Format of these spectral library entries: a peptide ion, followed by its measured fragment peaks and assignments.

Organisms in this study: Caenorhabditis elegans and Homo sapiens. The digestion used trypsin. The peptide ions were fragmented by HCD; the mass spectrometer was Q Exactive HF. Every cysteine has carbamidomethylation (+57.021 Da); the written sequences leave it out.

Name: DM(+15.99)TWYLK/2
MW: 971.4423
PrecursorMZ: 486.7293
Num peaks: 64
70.066 33
72.081 29
74.061 7 T immonium
84.045 11
84.081 18 K-NH3 immonium
86.097 100 L/I immonium
87.056 3
88.040 7 a(1)
101.071 7
102.055 9
102.092 4
104.053 4 M immonium
110.072 24
120.081 51
129.102 24 y(1)-H2O
130.065 7
130.086 18 y(1)-NH3
136.076 18 Y immonium
143.118 7
147.113 34 y(1)
157.134 8
158.093 3
159.077 3
159.092 9 W immonium
170.060 5
171.077 5
171.113 4
173.128 8
175.119 19
182.045 16
183.113 4
183.150 4
185.092 3
185.128 5
185.165 8
187.108 4
187.144 3
197.128 4
199.071 5 b(2)-CH4SO
199.181 4
201.123 7
204.134 6
213.087 4
213.159 3
215.139 5
219.149 6
223.108 4
227.103 7
233.165 4
235.106 4
244.166 4
256.093 8
260.197 11 y(2)
263.070 4 b(2)
267.108 4
274.105 4
279.134 5
288.134 7
355.161 9
359.195 4
380.194 4
423.261 5 y(3)
609.345 4 y(4)
692.371 3 y(5)-H2O
How sure: secure

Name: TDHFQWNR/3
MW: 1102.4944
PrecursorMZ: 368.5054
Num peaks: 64
84.045 64 Q-NH3 immonium
84.081 23
86.097 49
88.040 6 D immonium
101.071 11 Q immonium
110.072 79 H immonium
112.087 10 R-NH3 immonium
120.081 77 F immonium
129.066 5
129.102 31
130.065 22
130.087 17
132.081 7
136.076 100
143.118 11
147.113 34
156.077 8
158.093 10 y(1)-NH3
159.091 45 W immonium
166.062 7
169.134 6
170.060 12
173.129 8
175.119 56 y(1)
187.107 6
197.129 5
201.123 27
208.072 5
225.099 26 DH-CO internal
229.611 11 y(3)-NH3²⁺
235.084 13
235.144 6
236.066 19
251.149 7
253.093 76 DH internal
255.108 11
257.139 6 HF-CO internal
259.622 6
261.156 10
262.140 19
272.135 24 y(2)-NH3
285.134 11 HF internal
289.162 49 y(2)
299.140 10
336.129 19 b(3)-H2O
354.141 25 b(3)
374.243 7
400.162 10 DHF internal
409.209 10
417.190 9
435.704 7 y(6)-NH3²⁺
444.221 7 y(6)²⁺
458.214 6 y(3)-NH3
475.242 38 y(3)
484.211 7
487.323 6
493.219 7 y(7)-NH3²⁺
572.276 6
586.275 25 y(4)-NH3
603.299 15 y(4)
604.311 7
715.334 10
733.343 11 y(5)-NH3
750.370 25 y(5)
How sure: secure